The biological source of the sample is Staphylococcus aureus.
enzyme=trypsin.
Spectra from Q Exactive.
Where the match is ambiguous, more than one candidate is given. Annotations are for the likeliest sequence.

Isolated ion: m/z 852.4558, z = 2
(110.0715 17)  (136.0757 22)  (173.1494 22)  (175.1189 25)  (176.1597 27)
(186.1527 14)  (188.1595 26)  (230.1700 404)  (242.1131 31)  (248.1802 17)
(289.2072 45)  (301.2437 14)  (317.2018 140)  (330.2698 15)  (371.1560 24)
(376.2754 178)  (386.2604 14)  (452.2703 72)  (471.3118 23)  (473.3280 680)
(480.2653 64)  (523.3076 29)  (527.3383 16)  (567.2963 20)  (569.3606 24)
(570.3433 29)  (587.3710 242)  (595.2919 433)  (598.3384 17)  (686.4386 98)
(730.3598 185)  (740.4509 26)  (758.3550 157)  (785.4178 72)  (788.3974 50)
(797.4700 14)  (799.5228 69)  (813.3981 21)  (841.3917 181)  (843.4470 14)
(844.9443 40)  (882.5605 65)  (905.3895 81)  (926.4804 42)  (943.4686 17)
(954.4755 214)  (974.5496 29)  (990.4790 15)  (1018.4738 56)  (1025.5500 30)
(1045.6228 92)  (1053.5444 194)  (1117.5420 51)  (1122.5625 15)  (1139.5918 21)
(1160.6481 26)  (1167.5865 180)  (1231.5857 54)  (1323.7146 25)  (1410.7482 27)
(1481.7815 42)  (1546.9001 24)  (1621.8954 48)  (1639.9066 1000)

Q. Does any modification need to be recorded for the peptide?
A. Affirmative: a TMT 6/10/11-plex tag on the N-terminus, oxidation on M5 and a TMT 6/10/11-plex tag on K10.

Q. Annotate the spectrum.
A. 136.08 Y immonium, 230.17 cleaved tag, 289.21 a1+, 317.20 b1+, 376.28 y1+, 452.27 a2+, 473.33 y2+, 480.27 b2+, 567.30 a3+, 569.36 y3-H2O+, 570.34 y3-NH3+, 587.37 y3+, 595.29 b3+, 686.44 y4+, 730.36 a4+, 758.36 b4+, 799.52 y5+, 841.39 b5-CH4SO+, 843.45 precursor-H2O++, 882.56 y6-CH4SO+, 905.39 b5+, 954.48 b6-CH4SO+, 990.48 a6+, 1018.47 b6+, 1045.62 y7-CH4SO+, 1053.54 b7-CH4SO+, 1117.54 b7+, 1160.65 y8-CH4SO+, 1167.59 b8-CH4SO+, 1231.59 b8+, 1323.71 y9-CH4SO+

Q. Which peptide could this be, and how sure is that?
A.
* [+229.1629]-SYDYM[+15.9949]LVNPK[+229.1629], probability 99%